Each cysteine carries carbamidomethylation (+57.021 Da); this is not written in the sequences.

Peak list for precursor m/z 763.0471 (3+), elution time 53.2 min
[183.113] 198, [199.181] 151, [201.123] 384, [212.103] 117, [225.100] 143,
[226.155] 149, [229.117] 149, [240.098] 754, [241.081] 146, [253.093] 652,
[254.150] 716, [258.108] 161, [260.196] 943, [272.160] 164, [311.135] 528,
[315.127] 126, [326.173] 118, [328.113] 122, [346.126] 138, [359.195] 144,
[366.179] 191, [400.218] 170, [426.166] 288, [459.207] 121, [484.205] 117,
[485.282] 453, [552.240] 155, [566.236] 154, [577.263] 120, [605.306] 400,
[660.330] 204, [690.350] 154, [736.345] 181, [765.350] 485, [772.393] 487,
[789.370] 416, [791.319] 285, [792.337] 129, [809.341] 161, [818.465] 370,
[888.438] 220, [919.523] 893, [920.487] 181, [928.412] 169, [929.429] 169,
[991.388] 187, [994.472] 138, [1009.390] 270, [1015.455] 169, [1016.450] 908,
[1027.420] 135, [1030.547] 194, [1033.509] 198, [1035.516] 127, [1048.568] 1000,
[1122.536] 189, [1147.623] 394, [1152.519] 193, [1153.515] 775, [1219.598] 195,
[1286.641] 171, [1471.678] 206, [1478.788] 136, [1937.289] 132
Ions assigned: 240.098 b2-H2O | 241.081 b2-NH3 | 258.108 b2 | 260.196 y2 | 311.135 b3-H2O | 315.127 internal-QAD | 366.179 internal-DIH | 426.166 b4-H2O | 791.319 b7-H2O | 809.341 b7 | 818.465 y7 | 919.523 y8 | 1009.390 b9-H2O | 1027.420 b9 | 1030.547 y9-H2O | 1048.568 y9 | 1147.623 y10 | 1478.788 y13
Putative peptide: EQADIHDMSLVETSLRSDIK
How sure: good
Other contenders: none found
Mods: none
Chemical formula: C95H159N27O36S
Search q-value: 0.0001
Protein match: Uncharacterized protein (LMXM_34_3720, E9B6Q0)

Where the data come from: Organism(s): Leishmania mexicana MHOM/GT/2001/U1103. The sample: strain: MHOM/GT/2001/U1103 Cas9 T7; material: flagellar skeletons (axonemes) of promastigotes; genotype: parental (Cas9 T7); extract: detergent- and salt-insoluble flagellar skeleton fraction. For digestion, trypsin was used. The instrument in this experiment was Q Exactive; ions were fragmented by HCD.